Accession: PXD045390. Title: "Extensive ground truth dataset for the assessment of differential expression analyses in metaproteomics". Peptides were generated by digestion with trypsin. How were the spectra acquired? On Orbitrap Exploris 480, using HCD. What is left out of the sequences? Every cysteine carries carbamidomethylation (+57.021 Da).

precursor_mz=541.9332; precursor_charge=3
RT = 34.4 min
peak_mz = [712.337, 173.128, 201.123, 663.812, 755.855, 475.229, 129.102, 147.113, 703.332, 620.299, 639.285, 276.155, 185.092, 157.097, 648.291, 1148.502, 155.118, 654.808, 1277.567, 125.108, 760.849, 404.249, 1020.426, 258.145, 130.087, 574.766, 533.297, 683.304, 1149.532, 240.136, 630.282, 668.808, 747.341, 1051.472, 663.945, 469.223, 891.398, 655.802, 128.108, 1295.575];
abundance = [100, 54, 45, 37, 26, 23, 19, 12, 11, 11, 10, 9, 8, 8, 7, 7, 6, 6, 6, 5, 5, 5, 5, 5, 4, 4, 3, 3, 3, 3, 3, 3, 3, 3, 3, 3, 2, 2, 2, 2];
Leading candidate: LSPSYEREEEKEK [99%]
PTMs: none
Formula: C69H110N18O27
Precursor mass error: -0.6 ppm
Matched intensity: 81%
Bonds covered: 8 of 12
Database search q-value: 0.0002
Measured neutral mass: 1622.778 Da
Matched peaks: 712.337 is y11++, 173.128 is a2, 201.123 is b2, 663.812 is y10++, 755.855 is y12++, 475.229 is y11+++, 129.102 is y1-H2O, 147.113 is y1, 703.332 is y11-H2O++, 620.299 is y9++, 276.155 is y2, 185.092 is int. SP, 157.097 is int. SP-CO, 654.808 is y10-H2O++, 404.249 is y3, 258.145 is y2-H2O, 130.087 is y1-NH3, 533.297 is y4, 747.341 is y12-NH3++